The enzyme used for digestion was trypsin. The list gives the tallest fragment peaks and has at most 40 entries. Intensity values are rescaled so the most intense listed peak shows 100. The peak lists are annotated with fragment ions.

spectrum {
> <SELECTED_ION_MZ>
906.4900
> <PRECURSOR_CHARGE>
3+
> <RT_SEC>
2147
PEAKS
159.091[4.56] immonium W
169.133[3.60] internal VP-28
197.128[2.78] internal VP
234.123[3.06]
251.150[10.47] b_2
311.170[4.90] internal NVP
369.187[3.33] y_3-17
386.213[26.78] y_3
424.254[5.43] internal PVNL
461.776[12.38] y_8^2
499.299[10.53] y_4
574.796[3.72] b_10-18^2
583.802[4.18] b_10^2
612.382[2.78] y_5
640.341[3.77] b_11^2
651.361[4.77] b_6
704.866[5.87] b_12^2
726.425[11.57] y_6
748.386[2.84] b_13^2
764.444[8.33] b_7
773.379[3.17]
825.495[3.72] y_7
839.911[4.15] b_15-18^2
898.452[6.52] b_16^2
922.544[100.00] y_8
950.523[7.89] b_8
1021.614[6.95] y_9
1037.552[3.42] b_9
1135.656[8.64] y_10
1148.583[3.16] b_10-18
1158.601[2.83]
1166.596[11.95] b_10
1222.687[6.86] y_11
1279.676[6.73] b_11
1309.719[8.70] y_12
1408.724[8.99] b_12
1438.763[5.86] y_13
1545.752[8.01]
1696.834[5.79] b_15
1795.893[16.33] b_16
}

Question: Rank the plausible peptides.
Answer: LHPFGVLWSELESSNVPVNLLPNR
Confidence: 0.90
Other candidates: none

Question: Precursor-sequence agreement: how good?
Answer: Using the theoretical m/z of 906.4852, one obtains an error of +5.3 ppm.

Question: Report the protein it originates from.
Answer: GYF domain-containing protein (At1g24300, F4I983), residues 675 to 698; it is shared, with other genes numbering 4.

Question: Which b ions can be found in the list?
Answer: b2, b6, b7, b8, b9, b10, b11, b12, b13, b15 and b16.

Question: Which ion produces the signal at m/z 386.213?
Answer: The m/z 386.213 peak is y_3, meaning the last 3 residues (PNR), charge 1+.